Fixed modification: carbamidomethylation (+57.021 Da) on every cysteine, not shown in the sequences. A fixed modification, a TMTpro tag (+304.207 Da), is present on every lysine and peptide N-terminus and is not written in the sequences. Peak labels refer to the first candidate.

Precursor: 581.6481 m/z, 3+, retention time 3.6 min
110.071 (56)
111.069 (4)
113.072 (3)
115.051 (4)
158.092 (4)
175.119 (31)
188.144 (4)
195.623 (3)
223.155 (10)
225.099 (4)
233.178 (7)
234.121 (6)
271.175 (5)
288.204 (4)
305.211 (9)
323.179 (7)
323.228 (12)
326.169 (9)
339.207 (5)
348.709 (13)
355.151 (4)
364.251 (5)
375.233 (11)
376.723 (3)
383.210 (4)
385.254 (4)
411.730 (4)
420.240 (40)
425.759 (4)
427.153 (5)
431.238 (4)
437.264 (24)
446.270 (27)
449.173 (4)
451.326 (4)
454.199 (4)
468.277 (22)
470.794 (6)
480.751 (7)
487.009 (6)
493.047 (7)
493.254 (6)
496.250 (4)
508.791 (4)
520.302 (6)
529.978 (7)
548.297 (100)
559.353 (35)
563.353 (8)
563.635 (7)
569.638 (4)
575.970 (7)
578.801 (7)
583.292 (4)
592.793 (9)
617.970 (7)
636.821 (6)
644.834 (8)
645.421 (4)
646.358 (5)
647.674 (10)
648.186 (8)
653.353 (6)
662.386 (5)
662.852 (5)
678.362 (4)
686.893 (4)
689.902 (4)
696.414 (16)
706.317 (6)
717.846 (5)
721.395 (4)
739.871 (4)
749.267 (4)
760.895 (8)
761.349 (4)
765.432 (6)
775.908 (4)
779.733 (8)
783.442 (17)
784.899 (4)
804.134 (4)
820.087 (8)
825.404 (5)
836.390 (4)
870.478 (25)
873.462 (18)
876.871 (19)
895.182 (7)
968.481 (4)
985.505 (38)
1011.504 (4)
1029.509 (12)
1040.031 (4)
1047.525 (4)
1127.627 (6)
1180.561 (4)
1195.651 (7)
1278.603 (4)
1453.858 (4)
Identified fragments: 110.071 imm. H; 158.092 y1-NH3; 175.119 y1; 225.099 int. SH; 271.175 y2-NH3; 288.204 y2; 305.211 cleaved tag; 326.169 int. PLD; 348.709 y6 2+; 375.233 y3; 420.240 b1; 427.153 int. DSSH; 446.270 y4; 493.254 y9 2+; 520.302 a2; 548.297 b2; 559.353 y5; 575.970 prec-NH3 3+; 592.793 b8 2+; 653.353 y12-H2O 2+; 696.414 y6; 765.432 y7-H2O; 775.908 b12-H2O 2+; 783.442 y7; 870.478 y8; 873.462 b5; 968.481 y9-NH3; 985.505 y9; 1029.509 b7-H2O; 1047.525 b7; 1195.651 y11
Likeliest peptide: DQPLDSSHIASIR (near certain)
Mods: only the fixed ones | Chemical formula: C68[13C]7H124N20[15N]2O25 | Precursor error: -3.4 ppm | Intensity explained: 56% | Taxon: Homo sapiens | Observed mass: 1741.922 Da

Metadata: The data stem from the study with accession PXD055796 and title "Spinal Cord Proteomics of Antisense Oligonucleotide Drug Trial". Sample from Homo sapiens. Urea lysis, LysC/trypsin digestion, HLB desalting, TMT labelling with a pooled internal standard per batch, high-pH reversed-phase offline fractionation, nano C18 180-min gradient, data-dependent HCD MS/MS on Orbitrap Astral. Sample details: run type: fraction series; material: spinal cord tissue; extract: high-pH reversed-phase peptide fraction; fraction: 58. For digestion, trypsin was used. How were the spectra acquired? On Orbitrap Astral, using HCD.